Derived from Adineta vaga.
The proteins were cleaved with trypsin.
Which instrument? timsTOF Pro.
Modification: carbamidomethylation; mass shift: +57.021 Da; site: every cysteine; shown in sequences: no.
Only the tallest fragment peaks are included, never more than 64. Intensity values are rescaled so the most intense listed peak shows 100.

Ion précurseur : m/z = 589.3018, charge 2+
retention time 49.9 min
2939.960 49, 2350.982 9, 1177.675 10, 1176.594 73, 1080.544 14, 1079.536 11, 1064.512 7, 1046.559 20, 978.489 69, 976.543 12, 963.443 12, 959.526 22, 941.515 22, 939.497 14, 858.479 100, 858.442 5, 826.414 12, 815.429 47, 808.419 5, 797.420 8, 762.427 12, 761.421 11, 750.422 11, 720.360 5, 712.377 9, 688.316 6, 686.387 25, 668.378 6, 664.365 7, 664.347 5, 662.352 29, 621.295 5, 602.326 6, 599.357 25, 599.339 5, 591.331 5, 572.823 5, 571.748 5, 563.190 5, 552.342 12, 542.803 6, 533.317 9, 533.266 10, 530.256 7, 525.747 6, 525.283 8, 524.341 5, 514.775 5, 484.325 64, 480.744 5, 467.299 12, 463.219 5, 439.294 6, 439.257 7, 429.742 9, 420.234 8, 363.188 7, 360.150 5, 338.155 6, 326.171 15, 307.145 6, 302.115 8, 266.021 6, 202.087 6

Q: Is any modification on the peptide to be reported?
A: No, none to report.

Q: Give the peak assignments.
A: 307.145 is y2 +CK; 420.234 is y3 +L; 533.317 is y4 +I; 662.352 is y5 +E; 761.421 is y6 +V; 858.479 is y7 +P; 429.742 is y7++; 959.526 is y8 +T; 1046.559 is y9 +S; 941.515 is y8-H2O; 514.775 is y9-H2O++; 302.115 is b3-H2O; 326.171 is internal-PVE; 439.257 is internal-PVEI; 552.342 is internal-PVEIL; 712.377 is internal-PVEILC

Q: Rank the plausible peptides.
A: MSTPVEILCK, 0.99

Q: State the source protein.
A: NAD(P)(+)--arginine ADP-ribosyltransferase (XAT740_LOCUS30237, A0A815FLP6, Adineta ricciae), residues 390 to 399 (other genes whose proteins hold it: 11).